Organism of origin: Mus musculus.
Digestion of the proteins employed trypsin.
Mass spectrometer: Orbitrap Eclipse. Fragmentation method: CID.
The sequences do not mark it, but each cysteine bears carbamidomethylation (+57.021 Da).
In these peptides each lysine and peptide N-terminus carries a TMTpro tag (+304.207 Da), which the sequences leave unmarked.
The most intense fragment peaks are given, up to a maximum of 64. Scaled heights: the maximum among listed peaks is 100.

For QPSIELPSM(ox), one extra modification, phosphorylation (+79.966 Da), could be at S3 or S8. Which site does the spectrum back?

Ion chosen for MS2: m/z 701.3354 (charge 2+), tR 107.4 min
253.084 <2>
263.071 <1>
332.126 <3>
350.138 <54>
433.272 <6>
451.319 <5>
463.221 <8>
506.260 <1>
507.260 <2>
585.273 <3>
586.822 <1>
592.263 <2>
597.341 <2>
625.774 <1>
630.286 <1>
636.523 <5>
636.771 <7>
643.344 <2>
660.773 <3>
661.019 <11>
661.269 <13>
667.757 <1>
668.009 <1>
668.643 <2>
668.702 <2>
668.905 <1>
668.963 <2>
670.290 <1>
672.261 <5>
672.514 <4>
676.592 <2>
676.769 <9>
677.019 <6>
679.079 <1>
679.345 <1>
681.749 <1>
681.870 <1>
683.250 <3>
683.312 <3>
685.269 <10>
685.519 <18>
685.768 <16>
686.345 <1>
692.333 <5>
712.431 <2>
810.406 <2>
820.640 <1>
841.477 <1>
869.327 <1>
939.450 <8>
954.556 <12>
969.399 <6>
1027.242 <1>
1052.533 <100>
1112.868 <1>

The modification resides on S3; written in full, QPS(ph)IELPSM(ox). Supporting ion data: y3 at 350.138, b5 at 939.450 and b6 at 1052.533. Fit: S3, not S8.

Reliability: high
Ions assigned: 253.084 [y2] | 332.126 [y3-H2O] | 350.138 [y3] | 433.272 [b1] | 463.221 [y4] | 592.263 [y5] | 692.333 [precursor-H2O^2] | 712.431 [b4-H3PO4] | 810.406 [b4] | 841.477 [b5-H3PO4] | 939.450 [b5] | 954.556 [b6-H3PO4] | 969.399 [y8] | 1052.533 [b6]